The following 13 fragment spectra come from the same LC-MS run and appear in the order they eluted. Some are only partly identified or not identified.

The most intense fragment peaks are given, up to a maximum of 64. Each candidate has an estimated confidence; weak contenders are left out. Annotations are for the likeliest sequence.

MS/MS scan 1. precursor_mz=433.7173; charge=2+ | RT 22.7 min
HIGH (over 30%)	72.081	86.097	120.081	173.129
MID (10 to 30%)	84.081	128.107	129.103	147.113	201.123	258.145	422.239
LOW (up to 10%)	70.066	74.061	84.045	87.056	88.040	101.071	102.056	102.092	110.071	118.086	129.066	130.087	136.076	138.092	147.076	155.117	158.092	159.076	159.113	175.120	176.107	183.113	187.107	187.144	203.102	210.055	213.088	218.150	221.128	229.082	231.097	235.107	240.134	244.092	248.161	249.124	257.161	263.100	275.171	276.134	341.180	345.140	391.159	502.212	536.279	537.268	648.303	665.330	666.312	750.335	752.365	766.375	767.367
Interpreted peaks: 147.113: y1 +K, 275.171: y2 +Q, 422.239: y3 +F, 537.268: y4 +N[+0.9840], 666.312: y5 +E, 767.367: y6 +T, 201.123: b2 +VT, 129.103: y1-H2O, 130.087: y1-NH3, 257.161: y2-H2O, 258.145: y2-NH3, 648.303: y5-H2O, 750.335: y6-NH3, 183.113: b2-H2O, 173.129: a2, 203.102: int(TE-CO), 213.088: int(TE-H2O), 231.097: int(TE), 276.134: int(FQ), 391.159: int(N[+0.9840]FQ), 72.081: Imm-V, 74.061: Imm-T, 84.045: Imm-E-H2O, 84.081: Imm-K-NH3, 101.071: Imm-Q, 102.056: Imm-E, 120.081: Imm-F
Likeliest peptide: VTEN[+0.9840]FQK [firm]
Share of listed intensity explained: 68%
Order not fixed by the main ion series: none

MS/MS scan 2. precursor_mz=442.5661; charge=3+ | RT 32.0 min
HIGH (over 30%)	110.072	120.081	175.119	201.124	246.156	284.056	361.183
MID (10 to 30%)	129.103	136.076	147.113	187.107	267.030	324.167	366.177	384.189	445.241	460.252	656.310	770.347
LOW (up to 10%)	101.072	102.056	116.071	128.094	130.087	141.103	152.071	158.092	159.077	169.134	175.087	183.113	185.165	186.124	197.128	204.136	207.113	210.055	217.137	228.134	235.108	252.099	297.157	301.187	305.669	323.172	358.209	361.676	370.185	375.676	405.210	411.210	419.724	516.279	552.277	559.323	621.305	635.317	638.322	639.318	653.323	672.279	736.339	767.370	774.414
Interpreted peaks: 175.119: y1 +R, 246.156: y2 +A, 361.183: y3 +D, 460.252: y4 +V, 559.323: y5 +V, 774.414: y7 +TN, 366.177: b3 +DLH, 552.277: b4 +K[+58.0055], 653.323: b5 +T, 767.370: b6 +N, 384.189: b6^2, 158.092: y1-NH3, 635.317: b5-H2O, 375.676: b6-NH3^2, 201.124: a2, 324.167: int(HK[+58.0055]), 110.072: Imm-H
Likeliest peptide: DLHK[+58.0055]TNVVDAR [fair]

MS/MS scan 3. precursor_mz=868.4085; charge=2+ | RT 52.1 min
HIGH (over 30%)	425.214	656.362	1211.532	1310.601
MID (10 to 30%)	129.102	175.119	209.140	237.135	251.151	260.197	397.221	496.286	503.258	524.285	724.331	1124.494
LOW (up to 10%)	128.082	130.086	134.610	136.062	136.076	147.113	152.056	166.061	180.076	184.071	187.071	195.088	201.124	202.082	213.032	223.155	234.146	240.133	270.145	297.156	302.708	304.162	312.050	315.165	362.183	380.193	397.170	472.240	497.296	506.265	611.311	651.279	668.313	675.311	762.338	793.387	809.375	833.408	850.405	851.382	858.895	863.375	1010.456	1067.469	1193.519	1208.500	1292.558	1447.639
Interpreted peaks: 175.119: y1 +R, 304.162: y2 +E, 503.258: y4 +QA, 675.311: y6 +GD, 762.338: y7 +S, 863.375: y8 +T, 1010.456: y9 +F, 1067.469: y10 +G, 1124.494: y11 +G, 1211.532: y12 +S, 1310.601: y13 +V, 1447.639: y14 +H, 724.331: y14^2, 425.214: b4, 524.285: b5 +V, 611.311: b6 +S, 1193.519: y12-H2O, 270.145: b3-H2O, 506.265: b5-H2O, 397.221: a4, 496.286: a5, 858.895: precursor-H2O^2, 184.071: int(SGG-H2O), 201.124: int(SI), 202.082: int(SGG), 209.140: int(HV-CO), 223.155: int(IH-CO), 237.135: int(HV), 251.151: int(IH)
Likeliest peptide: SSIHVSGGFTSGDQAER at M+1 [firm]
Share of listed intensity explained: 69%
Order not fixed by the main ion series: S1-I3, G12-D13, Q14-A15

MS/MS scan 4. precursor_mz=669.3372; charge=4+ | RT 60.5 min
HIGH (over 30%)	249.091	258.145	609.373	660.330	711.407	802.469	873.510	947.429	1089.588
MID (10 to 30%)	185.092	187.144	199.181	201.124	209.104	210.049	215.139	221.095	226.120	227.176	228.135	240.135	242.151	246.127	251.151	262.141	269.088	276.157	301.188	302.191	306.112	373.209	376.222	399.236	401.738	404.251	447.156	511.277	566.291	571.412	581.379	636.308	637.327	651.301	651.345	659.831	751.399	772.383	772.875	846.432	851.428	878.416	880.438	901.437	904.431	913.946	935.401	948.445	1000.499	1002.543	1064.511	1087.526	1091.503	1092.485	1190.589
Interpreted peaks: 276.157: y2 +EK, 373.209: y3 +P, 711.407: y6 +PIQ, 566.291: y10^2, 399.236: b3 +RIE, 609.373: b5 +PL, 1089.588: b10, 772.383: b14^2, 878.416: b16^2 +PD, 913.946: b17^2 +A, 1087.526: b20^2 +HPI, 258.145: y2-H2O, 240.135: b4-NH3^2, 581.379: a5
Likeliest peptide: RIEPLP[+15.9949]PAAQHDSDPDAHPIQPEK [speculative] or RIEPLPP[+15.9949]AAQHDSDPDAHPIQPEK [speculative] or RIEPLPPAAQH[+15.9949]DSDPDAHPIQPEK [speculative]

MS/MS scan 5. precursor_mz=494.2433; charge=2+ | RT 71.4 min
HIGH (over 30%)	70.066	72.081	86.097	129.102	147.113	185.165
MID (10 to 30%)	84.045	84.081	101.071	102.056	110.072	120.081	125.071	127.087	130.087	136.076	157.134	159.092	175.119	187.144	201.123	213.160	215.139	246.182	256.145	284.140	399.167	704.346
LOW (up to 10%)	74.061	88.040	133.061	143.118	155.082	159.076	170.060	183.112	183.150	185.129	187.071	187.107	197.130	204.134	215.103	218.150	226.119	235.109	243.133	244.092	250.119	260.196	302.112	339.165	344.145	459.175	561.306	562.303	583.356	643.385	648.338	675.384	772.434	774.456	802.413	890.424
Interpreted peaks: 147.113: y1 +K, 246.182: y2 +V, 704.346: y6, 890.424: y7 +W, 284.140: b2 +PW, 399.167: b3 +D, 129.102: y1-H2O, 130.087: y1-NH3, 256.145: a2, 344.145: int(DVE), 459.175: int(DVED), 70.066: Imm-P, 72.081: Imm-V, 84.045: Imm-E-H2O, 84.081: Imm-K-NH3, 88.040: Imm-D, 102.056: Imm-E, 159.092: Imm-W
Likeliest peptide: PWDVEDVK [firm]
Share of listed intensity explained: 43%
Order not fixed by the main ion series: V4-D6

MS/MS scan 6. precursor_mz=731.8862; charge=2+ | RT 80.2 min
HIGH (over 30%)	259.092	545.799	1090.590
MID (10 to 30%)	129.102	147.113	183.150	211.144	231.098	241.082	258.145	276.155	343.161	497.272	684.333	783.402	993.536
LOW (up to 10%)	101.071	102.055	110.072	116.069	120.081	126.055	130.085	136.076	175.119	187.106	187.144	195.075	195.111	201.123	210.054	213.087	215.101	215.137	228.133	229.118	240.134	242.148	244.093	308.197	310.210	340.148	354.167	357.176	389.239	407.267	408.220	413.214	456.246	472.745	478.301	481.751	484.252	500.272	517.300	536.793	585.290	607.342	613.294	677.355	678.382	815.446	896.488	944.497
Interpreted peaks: 147.113: y1 +K, 276.155: y2 +E, 413.214: y3 +H, 484.252: y4 +A, 613.294: y5 +E, 684.333: y6 +A, 783.402: y7 +V, 896.488: y8 +L, 993.536: y9 +P, 497.272: y9^2, 1090.590: y10 +P, 545.799: y10^2, 259.092: b2 +EE, 129.102: y1-H2O, 130.085: y1-NH3, 258.145: y2-H2O, 536.793: y10-H2O^2, 241.082: b2-H2O, 354.167: b3-H2O, 102.055: a1, 231.098: a2, 183.150: int(IP-CO), 195.111: int(PP), 211.144: int(IP), 308.197: int(IPP), 310.210: int(PLV), 407.267: int(PPLV), 478.301: int(PPLVA), 607.342: int(PPLVAE), 110.072: Imm-H
Likeliest peptide: EEIPPLVAEAHEK at M+1 [firm]
Share of listed intensity explained: 70%
Order not fixed by the main ion series: none

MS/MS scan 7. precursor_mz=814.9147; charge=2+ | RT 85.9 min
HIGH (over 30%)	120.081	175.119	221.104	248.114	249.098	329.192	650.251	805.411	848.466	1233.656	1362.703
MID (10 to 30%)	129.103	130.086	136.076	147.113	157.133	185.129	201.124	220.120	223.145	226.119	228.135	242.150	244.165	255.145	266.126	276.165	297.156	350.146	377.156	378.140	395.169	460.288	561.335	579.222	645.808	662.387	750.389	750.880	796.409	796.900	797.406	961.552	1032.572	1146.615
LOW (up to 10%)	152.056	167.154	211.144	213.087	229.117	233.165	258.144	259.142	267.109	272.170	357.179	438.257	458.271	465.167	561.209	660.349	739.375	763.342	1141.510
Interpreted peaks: 175.119: y1 +R, 276.165: y2 +T, 460.288: y4 +AI, 561.335: y5 +T, 662.387: y6 +T, 848.466: y7 +W, 961.552: y8 +L, 1032.572: y9 +A, 1146.615: y10 +N, 1233.656: y11 +S, 1362.703: y12 +E, 750.389: y13^2 +H, 266.126: b2 +QH, 395.169: b3 +E, 259.142: y2-NH3, 248.114: b2-H2O, 249.098: b2-NH3, 377.156: b3-H2O, 378.140: b3-NH3, 465.167: b4-NH3, 579.222: b5-NH3, 650.251: b6-NH3, 763.342: b7-NH3, 805.411: precursor-H2O^2, 157.133: int(AL-CO), 185.129: int(AL), 267.109: int(HE)
Likeliest peptide: QHESNALWTTAITR at M+1 [firm]
Share of listed intensity explained: 58%
Order not fixed by the main ion series: A11-I12

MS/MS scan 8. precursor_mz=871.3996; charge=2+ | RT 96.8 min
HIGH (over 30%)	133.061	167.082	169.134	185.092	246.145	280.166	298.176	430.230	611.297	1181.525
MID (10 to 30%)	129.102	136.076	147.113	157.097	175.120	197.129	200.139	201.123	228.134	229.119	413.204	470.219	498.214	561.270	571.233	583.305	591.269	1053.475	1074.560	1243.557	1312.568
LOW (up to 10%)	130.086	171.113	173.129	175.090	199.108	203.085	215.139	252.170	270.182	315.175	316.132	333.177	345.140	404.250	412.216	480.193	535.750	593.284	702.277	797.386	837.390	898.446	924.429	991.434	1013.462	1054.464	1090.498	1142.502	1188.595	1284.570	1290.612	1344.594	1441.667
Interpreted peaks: 133.061: y1 +N, 246.145: y2 +L, 333.177: y3 +S, 430.230: y4 +P, 561.270: y5 +M, 203.085: b2 +MA, 498.214: b5 +ASH, 611.297: b6 +L, 837.390: b8 +PE, 924.429: b9 +S, 1053.475: b10 +E, 1181.525: b11 +Q, 591.269: b11^2, 1312.568: b12 +M, 228.134: y2-H2O, 229.119: y2-NH3, 412.216: y4-H2O, 413.204: y4-NH3, 593.284: b6-H2O, 175.090: a2, 470.219: a5, 583.305: a6, 1284.570: a12, 157.097: int(PS-CO), 167.082: int(PS-H2O), 173.129: int(SL-CO), 185.092: int(PS), 201.123: int(SL), 280.166: int(PSL-H2O), 298.176: int(PSL), 316.132: int(MPS), 345.140: int(SEQ), 571.233: int(PESEQ), 702.277: int(PESEQM)
Likeliest peptide: MAASHLPESEQMPSLN [firm]
Share of listed intensity explained: 69%
Order not fixed by the main ion series: M1-A2, A3-H5, P7-E8

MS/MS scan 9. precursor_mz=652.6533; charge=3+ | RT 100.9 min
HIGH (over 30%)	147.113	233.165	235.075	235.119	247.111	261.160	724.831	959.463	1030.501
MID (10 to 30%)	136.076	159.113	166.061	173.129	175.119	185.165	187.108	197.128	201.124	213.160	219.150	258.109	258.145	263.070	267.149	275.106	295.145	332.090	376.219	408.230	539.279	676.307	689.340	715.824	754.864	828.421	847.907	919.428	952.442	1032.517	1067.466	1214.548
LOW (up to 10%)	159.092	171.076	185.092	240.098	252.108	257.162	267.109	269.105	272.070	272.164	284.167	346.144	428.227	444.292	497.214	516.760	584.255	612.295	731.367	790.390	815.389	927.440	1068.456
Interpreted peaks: 147.113: y1 +K, 284.167: y2 +H, 428.227: y4 +SG, 815.389: y7 +NC[+57.0215]L, 952.442: y8 +H, 1067.466: y9 +D, 1214.548: y10 +F, 676.307: y11^2 +H, 724.831: y12^2 +P, 847.907: y14^2 +FV, 261.160: b2 +IF, 408.230: b3 +F, 267.149: y2-NH3, 715.824: y12-H2O^2, 233.165: a2, 258.145: int(LSG), 497.214: int(PHFD)
Likeliest peptide: IFFVPHFDHNC[+57.0215]LSGHK at M+1 [firm]
Share of listed intensity explained: 31%
Order not fixed by the main ion series: I1-F2, N10-L12, S13-G14

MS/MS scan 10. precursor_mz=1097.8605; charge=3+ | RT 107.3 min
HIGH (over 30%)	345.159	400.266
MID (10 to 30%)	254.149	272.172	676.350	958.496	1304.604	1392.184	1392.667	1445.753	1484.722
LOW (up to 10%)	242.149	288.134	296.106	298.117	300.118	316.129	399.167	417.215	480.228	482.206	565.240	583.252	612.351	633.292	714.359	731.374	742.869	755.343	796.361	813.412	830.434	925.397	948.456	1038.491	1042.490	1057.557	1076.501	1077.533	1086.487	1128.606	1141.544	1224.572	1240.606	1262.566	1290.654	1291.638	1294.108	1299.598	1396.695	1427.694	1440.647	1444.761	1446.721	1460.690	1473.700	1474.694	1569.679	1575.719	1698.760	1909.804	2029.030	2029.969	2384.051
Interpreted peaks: 400.266: y3 +PRK, 731.374: y6 +ESD, 830.434: y7 +V, 958.496: y8 +Q, 1057.557: y9 +V, 1128.606: y10 +A, 1427.694: y13 +PSD, 714.359: y13^2, 1484.722: y14 +G, 742.869: y14^2, 2029.030: y20, 1294.108: y25^2, 1392.184: y27^2 +PV, 1473.700: y28^2 +Y, 345.159: b3 +IAC[+57.0215], 1262.566: b11, 813.412: y7-NH3, 1575.719: b14-H2O, 254.149: int(PVG), 300.118: int(PSD), 417.215: int(YPVG)
Likeliest peptide: IAC[+57.0215]YPVGSYHNPSFGGVGPSDAVQVESDPRK at M+1 [good]
Share of listed intensity explained: 46%
Order not fixed by the main ion series: I1-C3, P5-V6, G7-N11, P12-V17, P19-D21, E26-D28, P29-K31

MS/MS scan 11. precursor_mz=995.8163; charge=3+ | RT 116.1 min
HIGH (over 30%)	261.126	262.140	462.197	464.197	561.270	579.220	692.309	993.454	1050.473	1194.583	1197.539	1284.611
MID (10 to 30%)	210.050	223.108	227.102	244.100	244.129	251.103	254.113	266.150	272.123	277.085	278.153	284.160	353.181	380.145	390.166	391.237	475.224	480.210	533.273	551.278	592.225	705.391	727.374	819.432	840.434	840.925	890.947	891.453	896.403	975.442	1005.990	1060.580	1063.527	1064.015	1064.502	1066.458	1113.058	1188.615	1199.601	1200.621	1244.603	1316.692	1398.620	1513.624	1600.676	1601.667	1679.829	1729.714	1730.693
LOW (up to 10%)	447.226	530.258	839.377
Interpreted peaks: 278.153: y2 +MK, 391.237: y3 +L, 705.391: y7, 819.432: y8 +N, 1060.580: y10 +LQ, 1316.692: y12 +QQ, 727.374: y13^2 +H, 1679.829: y15 +PE, 840.434: y15^2, 890.947: y16^2 +T, 1005.990: y18^2 +TE, 1063.527: y19^2 +D, 1113.058: y20^2 +V, 1194.583: y21^2 +Y, 227.102: b2 +EP, 261.126: y2-NH3, 480.210: b5-H2O, 254.113: int(SPS-H2O), 266.150: int(PSV-H2O), 272.123: int(SPS), 284.160: int(PSV), 447.226: int(PSVY), 891.453: y16^2 isotope
Likeliest peptide: EPSPSVYVDTETPEHQQLQNSGGLLMK at M+1 [firm]
Share of listed intensity explained: 33%
Order not fixed by the main ion series: E1-P2, S3-V6, T10-E11, P13-E14, L18-Q19, S21-L24, M26-K27

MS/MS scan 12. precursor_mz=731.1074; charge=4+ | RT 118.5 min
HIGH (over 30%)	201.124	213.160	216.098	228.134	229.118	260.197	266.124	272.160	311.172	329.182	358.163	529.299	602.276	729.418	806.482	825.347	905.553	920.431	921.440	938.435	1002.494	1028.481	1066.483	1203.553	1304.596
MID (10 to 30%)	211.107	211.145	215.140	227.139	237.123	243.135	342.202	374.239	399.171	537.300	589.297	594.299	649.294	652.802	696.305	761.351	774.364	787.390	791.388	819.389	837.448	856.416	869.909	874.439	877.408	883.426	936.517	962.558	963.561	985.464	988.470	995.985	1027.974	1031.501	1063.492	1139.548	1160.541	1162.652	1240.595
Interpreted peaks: 260.197: y2 +LK, 696.305: y5 +C[+57.0215]EM[+15.9949], 825.347: y6 +E, 938.435: y7 +I, 1066.483: y8 +Q, 1203.553: y9 +H, 602.276: y9^2, 1304.596: y10 +T, 652.802: y10^2, 819.389: y13^2 +GYI, 869.909: y14^2 +T, 920.431: y15^2 +T, 1027.974: y17^2 +SQ, 1063.492: y18^2 +A, 1160.541: y20^2 +GH, 883.426: y23^3 +NTI, 272.160: b3 +SAL, 761.351: y6-CH4SO, 874.439: y7-CH4SO, 1002.494: y8-CH4SO, 1139.548: y9-CH4SO, 1240.595: y10-CH4SO, 787.390: y13-CH4SO^2, 995.985: y17-CH4SO^2, 1031.501: y18-CH4SO^2, 266.124: int(GHA), 311.172: int(LNT-H2O), 329.182: int(LNT), 1028.481: y17^2 isotope
Likeliest peptide: SALNTIGHASQTTGYITHQIEC[+57.0215]EM[+15.9949]LK at M+2 [good]
Share of listed intensity explained: 43%
Order not fixed by the main ion series: S1-L3, N4-I6, G7-H8, S10-Q11, G14-I16, C22-M24, L25-K26

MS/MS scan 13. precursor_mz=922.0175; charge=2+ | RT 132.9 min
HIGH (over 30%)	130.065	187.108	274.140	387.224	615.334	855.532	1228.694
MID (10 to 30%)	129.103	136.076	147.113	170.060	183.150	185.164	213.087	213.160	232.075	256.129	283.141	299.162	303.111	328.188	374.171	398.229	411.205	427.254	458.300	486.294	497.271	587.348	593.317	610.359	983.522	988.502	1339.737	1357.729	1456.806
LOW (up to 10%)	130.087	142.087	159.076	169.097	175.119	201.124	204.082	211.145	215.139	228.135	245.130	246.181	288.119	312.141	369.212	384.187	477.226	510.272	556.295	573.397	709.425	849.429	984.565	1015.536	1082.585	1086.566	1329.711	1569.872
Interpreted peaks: 147.113: y1 +K, 246.181: y2 +V, 573.397: y5 +TLI, 855.532: y8 +PGQ, 984.565: y9 +E, 1228.694: y11 +PF, 1357.729: y12 +E, 1456.806: y13 +V, 274.140: b2 +SK[+58.0055], 387.224: b3 +L, 486.294: b4 +V, 615.334: b5 +E, 988.502: b8 +PFE, 129.103: y1-H2O, 130.087: y1-NH3, 1339.737: y12-H2O, 256.129: b2-H2O, 369.212: b3-H2O, 458.300: a4, 185.164: int(LV-CO), 213.160: int(LV), 215.139: int(TL), 245.130: int(PF), 283.141: int(PGQ), 374.171: int(EPF), 384.187: int(PGQT), 497.271: int(PGQTL), 610.359: int(PGQTLI)
Likeliest peptide: SK[+58.0055]LVEPFEPGQTLIVK [fair]

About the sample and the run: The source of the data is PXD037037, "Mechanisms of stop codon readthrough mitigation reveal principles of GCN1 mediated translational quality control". The study's record names Caenorhabditis elegans and Homo sapiens. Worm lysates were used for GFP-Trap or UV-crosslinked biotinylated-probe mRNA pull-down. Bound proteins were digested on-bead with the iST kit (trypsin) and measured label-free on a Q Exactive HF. Proteins were subjected to digestion with trypsin. Note that the data were acquired on Q Exactive HF with HCD fragmentation.